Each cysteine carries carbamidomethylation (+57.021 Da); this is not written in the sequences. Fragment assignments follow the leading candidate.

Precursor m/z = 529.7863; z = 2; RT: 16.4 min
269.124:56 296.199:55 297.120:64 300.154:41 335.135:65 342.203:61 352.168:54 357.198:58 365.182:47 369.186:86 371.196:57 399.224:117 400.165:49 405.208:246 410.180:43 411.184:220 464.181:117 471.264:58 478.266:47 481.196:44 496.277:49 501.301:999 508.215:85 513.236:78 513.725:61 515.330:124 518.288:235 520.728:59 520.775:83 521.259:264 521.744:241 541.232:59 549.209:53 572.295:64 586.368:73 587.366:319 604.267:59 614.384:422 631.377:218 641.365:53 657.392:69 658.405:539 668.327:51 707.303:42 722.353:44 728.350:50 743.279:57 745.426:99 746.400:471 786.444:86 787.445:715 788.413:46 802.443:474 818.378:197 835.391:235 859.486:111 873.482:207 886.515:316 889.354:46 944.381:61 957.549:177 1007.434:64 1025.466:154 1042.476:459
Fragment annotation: 297.120 is b4-NH3; 501.301 is y5; 520.775 is precursor-H2O²⁺; 614.384 is y6; 745.426 is y7; 802.443 is y8; 873.482 is y9
Candidates:
1) ANAGMIPGVTK 99%
Modifications: none
Intensity explained: 24%
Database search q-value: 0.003
Protein match: Small ribosomal subunit protein uS14 (rpsN, B2UP25)
Taxon: Akkermansia muciniphila
Neutral mass: 1057.558 Da
Specificity: one end was not made by the enzyme

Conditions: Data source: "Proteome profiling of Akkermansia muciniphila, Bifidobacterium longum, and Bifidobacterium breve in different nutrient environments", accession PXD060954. organism=Akkermansia muciniphila ATCC BAA-835. Proteins were proteolysed with trypsin. The mass spectrometer was timsTOF Pro.